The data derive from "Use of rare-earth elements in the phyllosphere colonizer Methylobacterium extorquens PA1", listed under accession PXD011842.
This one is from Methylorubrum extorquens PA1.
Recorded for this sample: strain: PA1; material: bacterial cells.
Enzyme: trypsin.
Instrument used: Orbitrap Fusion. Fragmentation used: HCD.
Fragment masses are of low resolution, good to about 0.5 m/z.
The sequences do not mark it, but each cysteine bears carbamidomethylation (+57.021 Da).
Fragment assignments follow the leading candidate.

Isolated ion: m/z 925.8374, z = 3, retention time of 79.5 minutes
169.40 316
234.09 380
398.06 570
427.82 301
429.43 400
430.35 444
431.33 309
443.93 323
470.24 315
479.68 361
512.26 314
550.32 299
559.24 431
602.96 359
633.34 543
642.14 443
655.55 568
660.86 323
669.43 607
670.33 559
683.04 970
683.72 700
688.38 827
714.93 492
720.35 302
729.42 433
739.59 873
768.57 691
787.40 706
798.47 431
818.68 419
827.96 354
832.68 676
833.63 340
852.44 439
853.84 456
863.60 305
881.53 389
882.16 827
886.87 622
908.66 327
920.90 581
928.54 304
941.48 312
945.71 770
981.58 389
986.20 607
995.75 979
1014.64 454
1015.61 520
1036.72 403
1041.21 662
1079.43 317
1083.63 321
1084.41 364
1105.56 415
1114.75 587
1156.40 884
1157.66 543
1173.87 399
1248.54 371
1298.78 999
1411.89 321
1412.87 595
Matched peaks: {"y2 +SK": 234.09, "y4 +PV": 430.35, "y5 +E": 559.24, "y6 +E": 688.38, "y7 +V": 787.40, "y9 +QV": 1014.64, "y12 +GQV": 1298.78, "y13 +L": 1411.89, "y15^3 +HV": 550.32, "y16^2 +D": 882.16, "b4": 429.43, "b11^2": 633.34, "b12^2 +V": 683.04, "b13^2 +L": 739.59, "b16^2 +GQV": 881.53, "b17^2 +Q": 945.71, "b21^2": 1173.87}
Sequence: APLFEEKVVDHVLGQVQVVEEPVSK 99%
Formula: C126H203N31O39 | Theoretical neutral mass: 2774.4854 Da | Precursor error: +1.8 ppm | Cleavages seen: 13 of 24 | Protein: Trigger factor (tig, A9W5F4) | Residues: 417-441